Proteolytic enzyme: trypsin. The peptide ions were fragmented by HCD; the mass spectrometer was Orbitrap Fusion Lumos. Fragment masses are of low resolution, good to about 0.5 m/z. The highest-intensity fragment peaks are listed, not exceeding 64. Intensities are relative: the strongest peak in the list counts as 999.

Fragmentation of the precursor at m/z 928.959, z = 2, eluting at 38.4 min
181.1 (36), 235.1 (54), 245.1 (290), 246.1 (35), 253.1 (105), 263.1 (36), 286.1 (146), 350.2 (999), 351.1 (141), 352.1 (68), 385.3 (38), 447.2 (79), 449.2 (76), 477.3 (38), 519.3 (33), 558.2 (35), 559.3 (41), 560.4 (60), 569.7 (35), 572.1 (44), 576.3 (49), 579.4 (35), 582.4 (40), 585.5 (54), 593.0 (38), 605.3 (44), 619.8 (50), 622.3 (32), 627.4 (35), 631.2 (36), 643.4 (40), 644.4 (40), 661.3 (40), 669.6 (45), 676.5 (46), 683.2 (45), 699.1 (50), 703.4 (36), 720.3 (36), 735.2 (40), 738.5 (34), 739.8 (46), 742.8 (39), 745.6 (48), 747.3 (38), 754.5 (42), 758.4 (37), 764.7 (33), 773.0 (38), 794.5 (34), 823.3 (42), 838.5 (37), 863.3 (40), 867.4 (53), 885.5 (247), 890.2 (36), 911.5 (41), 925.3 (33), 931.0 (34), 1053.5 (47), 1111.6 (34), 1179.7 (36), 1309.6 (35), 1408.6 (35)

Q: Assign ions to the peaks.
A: y3 350.2, y3 isotope 351.1, y2 253.1, b4 447.2, y4 449.2, b5 560.4, y2-H2O 235.1, b9 1053.5, y7 676.5, a6 661.3, b7-H2O 758.4, b13 1408.6, b12 1309.6

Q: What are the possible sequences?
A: VISFIESNYQGAVVPM[+15.9949]S (99%)

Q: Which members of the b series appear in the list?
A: b4, b5, b9, b12 and b13.

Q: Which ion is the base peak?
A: The signal at m/z 350.2 corresponds to y3, namely the last 3 residues (PMS), charge 1+.

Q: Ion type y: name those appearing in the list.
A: y2, y3, y4 and y7.